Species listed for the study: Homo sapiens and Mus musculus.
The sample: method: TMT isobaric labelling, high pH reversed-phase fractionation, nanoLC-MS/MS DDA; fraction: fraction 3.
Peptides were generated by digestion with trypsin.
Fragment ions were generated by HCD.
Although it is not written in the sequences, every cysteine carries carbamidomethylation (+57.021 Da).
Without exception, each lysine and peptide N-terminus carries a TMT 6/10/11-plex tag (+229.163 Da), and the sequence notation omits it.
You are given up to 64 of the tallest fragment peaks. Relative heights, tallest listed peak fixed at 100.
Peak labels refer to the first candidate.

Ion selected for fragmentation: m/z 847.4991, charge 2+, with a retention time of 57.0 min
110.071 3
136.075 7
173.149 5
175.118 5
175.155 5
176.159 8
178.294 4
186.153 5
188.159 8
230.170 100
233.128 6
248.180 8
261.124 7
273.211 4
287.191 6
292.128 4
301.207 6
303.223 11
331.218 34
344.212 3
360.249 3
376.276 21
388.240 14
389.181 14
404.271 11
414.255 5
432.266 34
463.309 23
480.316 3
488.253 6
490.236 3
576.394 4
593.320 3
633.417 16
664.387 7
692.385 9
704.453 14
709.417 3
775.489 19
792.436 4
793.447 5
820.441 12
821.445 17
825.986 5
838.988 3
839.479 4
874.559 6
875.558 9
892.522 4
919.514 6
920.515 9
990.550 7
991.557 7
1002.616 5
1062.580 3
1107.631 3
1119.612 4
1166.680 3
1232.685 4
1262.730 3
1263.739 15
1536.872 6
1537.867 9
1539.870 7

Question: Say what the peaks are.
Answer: 376.28 = y1 +K; 463.31 = y2 +S; 576.39 = y3 +I; 633.42 = y4 +G; 704.45 = y5 +A; 775.49 = y6 +A; 874.56 = y7 +V; 1002.62 = y8 +Q; 1262.73 = y10 +PY; 331.22 = b1 +T; 432.27 = b2 +T; 692.39 = b4 +PY; 820.44 = b5 +Q; 919.51 = b6 +V; 990.55 = b7 +A; 414.26 = b2-H2O; 303.22 = a1; 404.27 = a2; 664.39 = a4; 838.99 = precursor-NH3 2+; 233.13 = internal-PY-CO; 261.12 = internal-PY; 292.13 = internal-YQ; 389.18 = internal-PYQ; 488.25 = internal-PYQV; 136.08 = imm. Y; 230.17 = whole tag; 991.56 = b7 13C

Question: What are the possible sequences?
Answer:
1. TTPYQVAAGISK (0.99)